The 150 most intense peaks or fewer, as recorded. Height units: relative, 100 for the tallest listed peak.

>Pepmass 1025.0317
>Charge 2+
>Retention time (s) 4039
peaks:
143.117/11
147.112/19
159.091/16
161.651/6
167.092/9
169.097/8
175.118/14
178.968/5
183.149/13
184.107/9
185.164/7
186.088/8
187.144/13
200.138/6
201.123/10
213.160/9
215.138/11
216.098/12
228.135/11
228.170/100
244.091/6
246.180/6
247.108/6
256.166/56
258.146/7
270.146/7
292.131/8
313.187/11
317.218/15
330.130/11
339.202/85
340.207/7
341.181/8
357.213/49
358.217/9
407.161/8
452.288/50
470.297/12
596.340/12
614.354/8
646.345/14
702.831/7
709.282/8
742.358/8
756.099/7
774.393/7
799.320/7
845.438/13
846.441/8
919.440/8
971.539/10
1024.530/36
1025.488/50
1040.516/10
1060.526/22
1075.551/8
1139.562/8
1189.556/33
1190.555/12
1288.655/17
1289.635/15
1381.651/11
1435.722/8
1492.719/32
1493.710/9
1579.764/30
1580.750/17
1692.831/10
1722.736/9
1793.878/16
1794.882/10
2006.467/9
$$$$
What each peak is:
147.112	y1 +K
246.180	y2 +V
317.218	y3 +A
646.345	y6 +AEE
774.393	y7 +Q
845.438	y8 +A
1060.526	y10 +SQ
1189.556	y11 +E
1288.655	y12 +V
1435.722	y13 +F
1492.719	y14 +G
1579.764	y15 +S
1692.831	y16 +L
1793.878	y17 +T
256.166	b2 +[Carbamidomethyl]-VV
357.213	b3 +T
470.297	b4 +L
614.354	b6 +SG
339.202	b3-H2O
452.288	b4-H2O
596.340	b6-H2O
228.170	a2
187.144	internal TL-CO
201.123	internal VT
215.138	internal TL
216.098	internal SQ
258.146	internal LSG
292.131	internal SGF
330.130	internal AEE
340.207	b3-H2O isotope
358.217	b3 isotope
846.441	y8 isotope
1190.555	y11 isotope
1493.710	y14 isotope
1794.882	y17 isotope
Call: [Carbamidomethyl]-VVTLSGFVESQAQAEEAVK, 70%
Precursor neutral mass: 2048.049 Da

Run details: Sample species: Escherichia coli. The enzyme used for digestion was trypsin. Mass spectrometer: Q Exactive. Fragmentation method: HCD.